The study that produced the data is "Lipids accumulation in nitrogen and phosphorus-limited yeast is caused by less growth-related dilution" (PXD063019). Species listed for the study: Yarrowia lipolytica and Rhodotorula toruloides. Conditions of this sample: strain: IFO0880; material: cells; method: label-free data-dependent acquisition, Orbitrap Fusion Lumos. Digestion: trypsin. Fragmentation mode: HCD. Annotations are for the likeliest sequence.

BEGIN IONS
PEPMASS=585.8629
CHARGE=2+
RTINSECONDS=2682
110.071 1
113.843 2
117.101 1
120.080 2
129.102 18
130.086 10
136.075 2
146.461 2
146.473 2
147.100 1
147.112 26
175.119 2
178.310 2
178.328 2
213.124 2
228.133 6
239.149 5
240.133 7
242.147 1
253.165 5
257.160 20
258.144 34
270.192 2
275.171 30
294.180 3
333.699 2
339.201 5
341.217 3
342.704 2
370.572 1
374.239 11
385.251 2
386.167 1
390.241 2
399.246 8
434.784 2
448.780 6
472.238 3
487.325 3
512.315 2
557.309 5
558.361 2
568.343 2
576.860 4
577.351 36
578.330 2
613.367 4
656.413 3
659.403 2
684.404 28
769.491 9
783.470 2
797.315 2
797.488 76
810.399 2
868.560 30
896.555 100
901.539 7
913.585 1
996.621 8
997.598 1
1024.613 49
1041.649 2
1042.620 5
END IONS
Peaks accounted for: 147.112 (y(1)), 275.171 (y(2)), 374.239 (y(3)), 487.325 (y(4)), 558.361 (y(5)), 659.403 (y(6)), 901.539 (y(8)), 270.192 (b(2)), 512.315 (b(4)), 613.367 (b(5)), 684.404 (b(6)), 342.704 (b(6)++), 797.488 (b(7)), 399.246 (b(7)++), 896.555 (b(8)), 448.780 (b(8)++), 1024.613 (b(9)), 129.102 (y(1)-H2O), 130.086 (y(1)-NH3), 257.160 (y(2)-H2O), 258.144 (y(2)-NH3), 253.165 (b(2)-NH3), 333.699 (b(6)-H2O++), 390.241 (b(7)-H2O++), 769.491 (a(7)), 868.560 (a(8)), 996.621 (a(9)), 576.860 (precursor-H2O++), 577.351 (precursor-NH3++), 228.133 (internal VQ), 341.217 (internal LVQ)
First choice: IRELTALVQK
Posterior probability: 99%
Modifications: none | Chemical formula: C52H95N15O15 | Theoretical neutral mass: 1169.7132 Da | Mass error: -1.7 ppm | Matched intensity: 87% | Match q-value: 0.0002